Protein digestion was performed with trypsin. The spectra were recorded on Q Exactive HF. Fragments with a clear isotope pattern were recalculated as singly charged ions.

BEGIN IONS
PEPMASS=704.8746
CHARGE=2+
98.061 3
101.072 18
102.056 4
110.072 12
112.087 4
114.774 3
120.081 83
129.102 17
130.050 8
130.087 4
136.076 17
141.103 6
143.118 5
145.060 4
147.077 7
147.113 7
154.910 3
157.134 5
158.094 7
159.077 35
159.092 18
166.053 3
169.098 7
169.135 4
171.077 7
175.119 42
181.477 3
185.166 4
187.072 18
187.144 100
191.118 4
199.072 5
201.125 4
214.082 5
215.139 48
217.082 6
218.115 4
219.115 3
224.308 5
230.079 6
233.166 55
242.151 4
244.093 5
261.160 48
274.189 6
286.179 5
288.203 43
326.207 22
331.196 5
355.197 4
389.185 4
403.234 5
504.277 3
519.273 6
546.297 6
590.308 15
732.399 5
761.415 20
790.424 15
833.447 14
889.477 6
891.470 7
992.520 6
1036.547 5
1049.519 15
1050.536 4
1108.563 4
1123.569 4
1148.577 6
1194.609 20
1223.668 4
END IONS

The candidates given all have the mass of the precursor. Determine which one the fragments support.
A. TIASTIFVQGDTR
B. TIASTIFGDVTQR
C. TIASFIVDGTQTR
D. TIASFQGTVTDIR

D
How many b and y ions does each candidate match? 6 for A, 6 for B, 7 for C and 11 for D.

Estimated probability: 99%
Annotated peaks: [(187.144, "a2"), (120.081, "imm F"), (215.139, "b2"), (288.203, "y2"), (175.119, "y1"), (159.077, "internal AS"), (1194.609, "y11"), (761.415, "y7"), (101.072, "imm Q"), (158.094, "y1-NH3"), (217.082, "internal TD"), (889.477, "y8"), (286.179, "b3"), (403.234, "y3"), (1036.547, "y9"), (199.072, "internal TD-H2O"), (201.125, "internal TV"), (1123.569, "y10"), (112.087, "imm R-NH3"), (355.197, "b4-H2O"), (504.277, "y4")]